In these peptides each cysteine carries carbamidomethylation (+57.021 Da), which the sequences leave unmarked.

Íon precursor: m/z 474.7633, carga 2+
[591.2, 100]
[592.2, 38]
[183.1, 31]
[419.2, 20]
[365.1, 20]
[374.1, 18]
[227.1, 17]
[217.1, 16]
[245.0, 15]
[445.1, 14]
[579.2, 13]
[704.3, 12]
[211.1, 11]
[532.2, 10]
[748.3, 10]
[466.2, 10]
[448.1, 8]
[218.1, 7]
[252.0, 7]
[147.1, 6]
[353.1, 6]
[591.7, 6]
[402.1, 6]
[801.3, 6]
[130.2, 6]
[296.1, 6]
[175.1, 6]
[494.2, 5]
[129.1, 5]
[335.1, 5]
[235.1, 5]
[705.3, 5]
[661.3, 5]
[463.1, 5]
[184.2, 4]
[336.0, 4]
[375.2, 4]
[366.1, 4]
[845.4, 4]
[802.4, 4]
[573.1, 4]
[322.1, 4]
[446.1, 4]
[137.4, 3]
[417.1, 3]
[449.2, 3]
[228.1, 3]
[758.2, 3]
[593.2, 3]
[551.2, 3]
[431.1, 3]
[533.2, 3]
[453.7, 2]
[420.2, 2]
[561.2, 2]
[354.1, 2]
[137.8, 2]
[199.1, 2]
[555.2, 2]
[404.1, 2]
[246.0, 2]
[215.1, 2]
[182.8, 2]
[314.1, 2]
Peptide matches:
#1 FPIPEFAK	confident, 99%
PTMs: none; Chemical formula: C48H69N9O11; Monoisotopic mass: 947.5117 Da; Error: +0.4 ppm; Intensity explained: 41%; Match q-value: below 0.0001; Protein: Uncharacterized protein (Tery_4957, Q10V53); Position in protein: 316-323; Neutral mass: 947.512 Da
Fragment matches: 591.2 y5 | 365.1 y3 | 227.1 b2-H2O | 217.1 a2 | 245.0 b2 | 704.3 y6 | 218.1 y2 | 147.1 y1 | 801.3 y7 | 494.2 y4 | 129.1 y1-H2O | 705.3 y6 isotope | 366.1 y3 isotope | 802.4 b7 | 573.1 y5-H2O

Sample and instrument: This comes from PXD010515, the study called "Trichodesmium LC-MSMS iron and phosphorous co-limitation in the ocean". Source species: Trichodesmium erythraeum IMS101. Conditions of this sample: strain: IMS101. Proteolysis: trypsin. Tandem mass spectra were obtained on Orbitrap Fusion. Fragment masses are of low resolution, good to about 0.5 m/z.